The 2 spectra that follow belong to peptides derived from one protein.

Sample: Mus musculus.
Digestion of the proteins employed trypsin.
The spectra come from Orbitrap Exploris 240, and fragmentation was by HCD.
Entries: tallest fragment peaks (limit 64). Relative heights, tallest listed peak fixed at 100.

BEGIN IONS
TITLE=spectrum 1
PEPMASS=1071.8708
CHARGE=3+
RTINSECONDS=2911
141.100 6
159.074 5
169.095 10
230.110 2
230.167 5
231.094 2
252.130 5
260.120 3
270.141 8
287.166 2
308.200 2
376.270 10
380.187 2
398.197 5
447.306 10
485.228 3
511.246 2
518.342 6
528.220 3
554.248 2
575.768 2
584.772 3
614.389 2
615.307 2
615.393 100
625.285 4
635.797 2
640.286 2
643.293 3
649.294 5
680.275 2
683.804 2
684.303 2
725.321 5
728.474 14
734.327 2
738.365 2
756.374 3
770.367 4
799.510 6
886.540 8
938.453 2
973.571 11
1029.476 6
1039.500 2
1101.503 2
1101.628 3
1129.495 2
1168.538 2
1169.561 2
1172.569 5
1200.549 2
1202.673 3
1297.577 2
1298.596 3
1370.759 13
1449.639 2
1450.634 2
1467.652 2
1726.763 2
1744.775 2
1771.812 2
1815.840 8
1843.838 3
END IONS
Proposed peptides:
  SATPATDGRATPATEESTVPATQSSALPAAK[+229.1629] (prob. 0.99)
Interpreted peaks:
y4: 615.393
y5: 728.474
y12: 1370.759
y8: 973.571
internal PA: 169.095
y2: 447.306
y1: 376.270
internal ATP: 270.141
y7: 886.540
a19: 1815.840
internal PA-CO: 141.100
y3: 518.342
b11: 1029.476
y6: 799.510
internal ATP-H2O: 252.130
tag ion: 230.167
internal PATQ: 398.197
b2: 159.074
b3: 260.120
internal PATQS: 485.228
y10: 1202.673
b19: 1843.838
internal PATEE: 528.220
y9: 1101.628
internal TQ: 230.110
internal TE: 231.094
b6-H2O: 511.246
y4^2: 308.200
b18-H2O: 1726.763
b18: 1744.775

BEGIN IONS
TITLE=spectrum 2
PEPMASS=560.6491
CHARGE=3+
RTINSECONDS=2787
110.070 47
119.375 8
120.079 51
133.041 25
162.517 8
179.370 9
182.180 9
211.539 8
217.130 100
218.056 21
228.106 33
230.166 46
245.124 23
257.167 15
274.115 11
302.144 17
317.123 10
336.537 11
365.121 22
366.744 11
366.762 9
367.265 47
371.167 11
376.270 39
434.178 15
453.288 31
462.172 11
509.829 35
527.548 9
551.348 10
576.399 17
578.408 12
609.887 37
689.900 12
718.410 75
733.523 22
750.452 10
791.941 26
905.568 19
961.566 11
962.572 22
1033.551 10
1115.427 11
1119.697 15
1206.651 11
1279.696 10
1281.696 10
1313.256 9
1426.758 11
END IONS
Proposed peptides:
  PFGC[+57.0215]VTLGDK[+229.1629]K[+229.1629] (prob. 0.99)
Interpreted peaks:
a2: 217.130
y9^2: 718.410
imm(F): 120.079
y2^2: 367.265
tag ion: 230.166
y1: 376.270
y7^2: 609.887
y5^2: 509.829
y4^2: 453.288
y10^2: 791.941
imm(C(cam)): 133.041
b2: 245.124
internal FGC[+57.0215]: 365.121
y2: 733.523
internal GC[+57.0215]: 218.056
y4: 905.568
b3: 302.144
a4: 434.178
y6: 1119.697
y8^2: 689.900
b4: 462.172
y6-H2O^2: 551.348
internal GC[+57.0215]V: 317.123

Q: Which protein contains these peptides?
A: CaM kinase-like vesicle-associated protein (Camkv, Q3UHL1).

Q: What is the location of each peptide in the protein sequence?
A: PFGCVTLGDKK (2-12), SATPATDGRATPATEESTVPATQSSALPAAK (436-466).

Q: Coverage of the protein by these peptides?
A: The peptides cover 42 of the 512 residues, i.e. 8%.